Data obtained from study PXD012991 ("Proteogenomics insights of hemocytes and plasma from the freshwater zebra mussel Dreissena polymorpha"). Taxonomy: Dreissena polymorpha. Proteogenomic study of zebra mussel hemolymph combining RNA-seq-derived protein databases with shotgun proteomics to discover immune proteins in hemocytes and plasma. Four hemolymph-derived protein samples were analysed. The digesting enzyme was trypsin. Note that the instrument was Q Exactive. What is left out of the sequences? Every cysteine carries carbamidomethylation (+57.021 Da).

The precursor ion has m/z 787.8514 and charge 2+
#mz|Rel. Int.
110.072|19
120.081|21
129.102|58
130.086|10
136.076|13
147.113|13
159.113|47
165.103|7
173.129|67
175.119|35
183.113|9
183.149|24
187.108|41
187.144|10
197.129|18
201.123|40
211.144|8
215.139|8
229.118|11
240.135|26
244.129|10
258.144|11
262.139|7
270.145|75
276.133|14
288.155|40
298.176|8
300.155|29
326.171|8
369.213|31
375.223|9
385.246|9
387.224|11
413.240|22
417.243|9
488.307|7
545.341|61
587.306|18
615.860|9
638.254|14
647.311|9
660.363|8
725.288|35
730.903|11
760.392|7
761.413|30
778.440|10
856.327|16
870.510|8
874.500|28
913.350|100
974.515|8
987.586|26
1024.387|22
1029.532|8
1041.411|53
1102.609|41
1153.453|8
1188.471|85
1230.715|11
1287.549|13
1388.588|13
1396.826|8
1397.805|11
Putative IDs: {"SVTVFQGMSSCTDR": 0.99}
Mods: only the fixed ones
Chemical formula: C63H103N19O24S2
Error: +1.1 ppm
Explained intensity: 54%
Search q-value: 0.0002
Protein: Integrin alpha-2 domain-containing protein (DPMN_058602, A0A9D4C2H5)
Protein positions: 440-453
Order taken from the database: S1-V2, S10-D13
Peak annotations: y(8) = 913.35; y(10) = 1188.47; b(3)-H2O = 270.15; int(VT-CO) = 173.13; y(9) = 1041.41; a(2) = 159.11; b(2) = 187.11; b(3) = 288.16; int(VT) = 201.12; y(1) = 175.12; y(6) = 725.29; b(4)-H2O = 369.21; y(9)-NH3 = 1024.39; immonium F = 120.08; y(7) = 856.33; y(5) = 638.25; int(FQ) = 276.13; y(11) = 1287.55; y(12) = 1388.59; b(4) = 387.22; int(VT-H2O) = 183.11
Looks chimeric with: LTEKDLLTDIREK (2+, m/z 787.44): y(1) = 147.11; b(2) = 215.14; y(4) = 545.34; b(5) = 587.31; y(5) = 660.36; y(6) = 761.41; y(7) = 874.50; y(8) = 987.59; y(9) = 1102.61